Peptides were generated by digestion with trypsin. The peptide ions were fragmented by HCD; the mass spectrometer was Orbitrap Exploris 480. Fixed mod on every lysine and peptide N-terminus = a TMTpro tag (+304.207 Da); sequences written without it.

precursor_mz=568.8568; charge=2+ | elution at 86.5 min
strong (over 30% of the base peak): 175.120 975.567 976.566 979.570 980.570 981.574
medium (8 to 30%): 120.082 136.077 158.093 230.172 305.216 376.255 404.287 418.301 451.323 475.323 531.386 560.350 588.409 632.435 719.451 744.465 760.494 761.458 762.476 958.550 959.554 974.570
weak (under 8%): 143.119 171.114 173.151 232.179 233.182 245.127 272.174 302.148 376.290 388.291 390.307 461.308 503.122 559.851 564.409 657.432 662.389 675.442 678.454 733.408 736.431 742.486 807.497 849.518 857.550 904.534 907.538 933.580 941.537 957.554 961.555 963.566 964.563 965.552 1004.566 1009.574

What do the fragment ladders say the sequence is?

A neutral mass of 1135.699 Da follows from the precursor at m/z 568.8568 with charge 2+.

The y series goes from the C-terminus, and its starting value is water plus a proton (19.018):
y1 175.120: +156.102 = R
y ion 662.389: +487.269 = residues left unassigned
y ion 761.458: +99.069 = V
What is left from the last y ion to MH+: 375.25 = A with the terminal +304.21

b series, reading in from the N-terminus, initial value a proton (1.007):
b1 376.255: +375.248 = A with the terminal +304.21
b2 475.323: +99.068 = V
b3 588.409: +113.086 = L/I
b4 675.442: +87.033 = S
b5 762.476: +87.034 = S
Remainder from the last b ion to MH+ minus water: 356.22 = residues left unassigned

The complement of y 175.120 lies 200.12 from b 762.476: a gap (could be L/I + S, or T + V, in either order)

Result: AVLSS[gap 200.12]R, incomplete where a mass is shown. L = Leu or Ile.

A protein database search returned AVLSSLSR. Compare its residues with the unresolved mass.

200.12: LS, 200.116 by calculation
Its calculated mass is 1135.689 Da, and the precursor gives 1135.699.

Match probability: 99%
Assigned peaks: 158.093 is y1-17, 175.120 is y1, 245.127 is y2-17, 305.216 is whole tag, 376.255 is b1, 475.323 is b2, 559.851 is precursor-18^2, 560.350 is precursor-18^2 13C, 588.409 is b3, 657.432 is b4-18, 662.389 is y6, 675.442 is b4, 744.465 is b5-18, 761.458 is y7, 762.476 is b5, 857.550 is b6-18
Probably mixed in: LLTQHENIK/3 at m/z 568.69, with 451.323 is y1, 531.386 is b2, 564.409 is y2, 632.435 is b3, 678.454 is y3, 760.494 is b4, 807.497 is y4